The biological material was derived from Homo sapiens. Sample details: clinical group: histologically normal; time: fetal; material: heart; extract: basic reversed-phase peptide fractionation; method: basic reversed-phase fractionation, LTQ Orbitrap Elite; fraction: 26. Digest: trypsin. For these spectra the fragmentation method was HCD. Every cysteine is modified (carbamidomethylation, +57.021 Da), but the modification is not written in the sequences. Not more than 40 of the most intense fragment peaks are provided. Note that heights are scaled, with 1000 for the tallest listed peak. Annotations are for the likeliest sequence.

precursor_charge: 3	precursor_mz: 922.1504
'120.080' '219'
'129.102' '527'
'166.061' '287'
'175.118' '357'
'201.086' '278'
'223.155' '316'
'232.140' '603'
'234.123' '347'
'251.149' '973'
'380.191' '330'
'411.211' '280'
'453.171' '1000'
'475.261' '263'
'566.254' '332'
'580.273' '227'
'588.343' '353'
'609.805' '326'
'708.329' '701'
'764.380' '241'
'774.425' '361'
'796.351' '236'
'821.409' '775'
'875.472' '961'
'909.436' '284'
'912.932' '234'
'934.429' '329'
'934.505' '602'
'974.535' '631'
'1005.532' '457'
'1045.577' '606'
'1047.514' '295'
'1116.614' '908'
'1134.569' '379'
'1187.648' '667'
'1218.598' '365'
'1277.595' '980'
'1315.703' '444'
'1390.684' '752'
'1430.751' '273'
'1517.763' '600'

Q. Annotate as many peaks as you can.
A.
| m/z | ion |
|---|---|
| 175.118 | y1 |
| 201.086 | int EA |
| 223.155 | a2 |
| 232.140 | y2 |
| 251.149 | b2 |
| 380.191 | b3 |
| 411.211 | b7++ |
| 475.261 | y4 |
| 580.273 | b5 |
| 588.343 | y5 |
| 708.329 | b6 |
| 774.425 | y6 |
| 821.409 | b7 |
| 875.472 | y7 |
| 934.505 | b8 |
| 974.535 | y8 |
| 1005.532 | b9 |
| 1045.577 | y9 |
| 1116.614 | y10 |
| 1134.569 | b10 |
| 1187.648 | y11 |
| 1315.703 | y12 |
| 1517.763 | y14 |

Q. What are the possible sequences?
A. LHEEAQLLAELSDQAAAVTWLKDGR, 0.99

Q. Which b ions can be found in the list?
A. b2, b3, b5, b6, b7, b8, b9 and b10.